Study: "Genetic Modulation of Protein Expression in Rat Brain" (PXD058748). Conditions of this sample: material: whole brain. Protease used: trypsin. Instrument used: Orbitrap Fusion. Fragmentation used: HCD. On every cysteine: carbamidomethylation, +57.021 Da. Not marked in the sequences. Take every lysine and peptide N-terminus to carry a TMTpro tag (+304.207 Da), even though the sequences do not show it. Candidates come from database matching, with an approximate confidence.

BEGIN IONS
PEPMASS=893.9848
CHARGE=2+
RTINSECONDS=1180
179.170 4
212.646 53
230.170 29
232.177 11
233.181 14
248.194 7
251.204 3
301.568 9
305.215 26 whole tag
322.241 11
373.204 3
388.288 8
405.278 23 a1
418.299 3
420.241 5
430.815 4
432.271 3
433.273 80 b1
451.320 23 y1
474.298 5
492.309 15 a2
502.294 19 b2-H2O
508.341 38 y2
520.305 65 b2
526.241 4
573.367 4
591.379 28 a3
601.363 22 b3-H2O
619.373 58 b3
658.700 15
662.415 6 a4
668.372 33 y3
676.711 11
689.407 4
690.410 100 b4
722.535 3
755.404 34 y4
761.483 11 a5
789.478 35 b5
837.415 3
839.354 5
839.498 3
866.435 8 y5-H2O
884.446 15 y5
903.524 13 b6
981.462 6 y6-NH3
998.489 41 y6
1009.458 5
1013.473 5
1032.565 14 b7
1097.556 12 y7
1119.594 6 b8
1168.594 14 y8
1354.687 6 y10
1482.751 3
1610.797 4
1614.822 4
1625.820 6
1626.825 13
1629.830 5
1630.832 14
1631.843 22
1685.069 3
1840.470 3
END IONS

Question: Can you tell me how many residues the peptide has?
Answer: Residues: 11.

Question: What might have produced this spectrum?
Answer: QSVAVNESCGK
Conf.: 99%

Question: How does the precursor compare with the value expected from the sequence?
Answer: Against the calculated m/z of 893.9843, the error is +0.6 ppm.

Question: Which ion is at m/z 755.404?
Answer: At m/z 755.404: y4, corresponding to the last 4 residues (SCGK), charge 1+.

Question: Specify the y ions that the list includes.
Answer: y1, y2, y3, y4, y5, y6, y7, y8 and y10.

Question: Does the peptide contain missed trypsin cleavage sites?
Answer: Zero missed sites.